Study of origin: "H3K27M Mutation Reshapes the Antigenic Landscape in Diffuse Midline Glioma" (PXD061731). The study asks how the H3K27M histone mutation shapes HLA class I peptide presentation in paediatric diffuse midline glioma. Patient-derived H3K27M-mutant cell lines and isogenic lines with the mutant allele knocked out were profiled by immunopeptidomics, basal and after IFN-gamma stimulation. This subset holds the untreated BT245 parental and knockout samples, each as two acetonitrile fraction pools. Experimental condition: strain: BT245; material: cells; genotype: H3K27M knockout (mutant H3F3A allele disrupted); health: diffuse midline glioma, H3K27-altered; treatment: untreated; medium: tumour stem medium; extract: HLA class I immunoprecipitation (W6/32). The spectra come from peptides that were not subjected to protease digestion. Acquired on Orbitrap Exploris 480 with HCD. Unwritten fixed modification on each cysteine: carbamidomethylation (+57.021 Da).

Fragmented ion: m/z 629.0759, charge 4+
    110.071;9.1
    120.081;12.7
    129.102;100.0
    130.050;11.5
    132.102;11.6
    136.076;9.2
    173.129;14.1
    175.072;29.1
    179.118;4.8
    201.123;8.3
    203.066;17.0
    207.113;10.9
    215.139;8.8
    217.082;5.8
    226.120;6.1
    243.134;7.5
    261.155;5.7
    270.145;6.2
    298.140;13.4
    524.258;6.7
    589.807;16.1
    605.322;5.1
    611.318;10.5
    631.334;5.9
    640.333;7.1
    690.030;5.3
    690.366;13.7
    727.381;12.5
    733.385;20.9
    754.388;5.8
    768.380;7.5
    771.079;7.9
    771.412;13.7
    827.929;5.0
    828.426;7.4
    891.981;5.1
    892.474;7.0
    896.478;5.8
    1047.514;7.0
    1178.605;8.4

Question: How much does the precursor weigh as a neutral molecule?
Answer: It is 2512.274 Da, since (m/z − 1.00728) × 4 gives that value.

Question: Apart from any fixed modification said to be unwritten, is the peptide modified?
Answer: No modifications to list.

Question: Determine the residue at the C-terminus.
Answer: Leucine or isoleucine, symbol L/I.

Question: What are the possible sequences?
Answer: DSIESAKKFVETPGQKYKETDL
Estimated probability: 99%

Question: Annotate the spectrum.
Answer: 132.102 is y1+ | 605.322 is y5+ | 768.380 is y6+ | 896.478 is y7+ | 1178.605 is y10+ | 589.807 is y10++ | 640.333 is y11++ | 754.388 is y13++ | 827.929 is y14++ | 891.981 is y15++ | 690.366 is y18+++ | 733.385 is y19+++ | 771.079 is y20+++ | 203.066 is b2+ | 631.334 is y11-H2O++ | 298.140 is b3-H2O+ | 175.072 is a2+ | 173.129 is SI-CO internal | 201.123 is SI internal | 215.139 is IE-CO internal | 217.082 is ES internal | 243.134 is IE internal | 120.081 is immonium F | 136.076 is immonium Y | 771.412 is y20+++ M+1 | 828.426 is y14++ M+1

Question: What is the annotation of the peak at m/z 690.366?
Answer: At m/z 690.366: y18+++, corresponding to the last 18 residues (SAKKFVETPGQKYKETDL), charge 3+.